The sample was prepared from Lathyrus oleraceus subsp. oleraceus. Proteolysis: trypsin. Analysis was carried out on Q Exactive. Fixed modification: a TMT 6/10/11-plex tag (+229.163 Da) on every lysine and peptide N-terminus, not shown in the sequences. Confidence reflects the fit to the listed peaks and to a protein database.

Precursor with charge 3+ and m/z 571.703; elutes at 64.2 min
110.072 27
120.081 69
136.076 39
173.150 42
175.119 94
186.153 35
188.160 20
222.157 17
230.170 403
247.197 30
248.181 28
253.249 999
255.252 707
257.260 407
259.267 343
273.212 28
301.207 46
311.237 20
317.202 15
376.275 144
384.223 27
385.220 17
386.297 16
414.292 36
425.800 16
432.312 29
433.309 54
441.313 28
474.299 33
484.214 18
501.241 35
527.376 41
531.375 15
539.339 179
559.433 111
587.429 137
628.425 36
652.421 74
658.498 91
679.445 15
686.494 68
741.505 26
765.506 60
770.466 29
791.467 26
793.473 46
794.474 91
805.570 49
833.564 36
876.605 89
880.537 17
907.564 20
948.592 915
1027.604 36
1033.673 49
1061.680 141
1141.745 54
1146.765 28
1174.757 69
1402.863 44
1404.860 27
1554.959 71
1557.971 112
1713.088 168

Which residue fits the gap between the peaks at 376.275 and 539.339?
Delta = 163.064; match: tyrosine (Y) (residue mass 163.063).

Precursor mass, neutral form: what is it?
1712.087 Da [(m/z − 1.00728) × 3].

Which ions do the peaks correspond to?
120.081 Imm-F; 136.076 Imm-Y; 230.170 cleaved tag; 376.275 y1; 539.339 y2; 559.433 a1; 587.429 b1; 652.421 y3; 658.498 a2; 686.494 b2; 765.506 y4; 805.570 a3; 833.564 b3; 880.537 y5; 948.592 b4; 1027.604 y6; 1033.673 a5; 1061.680 b5; 1146.765 a6; 1174.757 b6; 1713.088 precursor

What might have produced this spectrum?
KVFDLLYK (99%)

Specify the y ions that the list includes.
y1, y2, y3, y4, y5 and y6.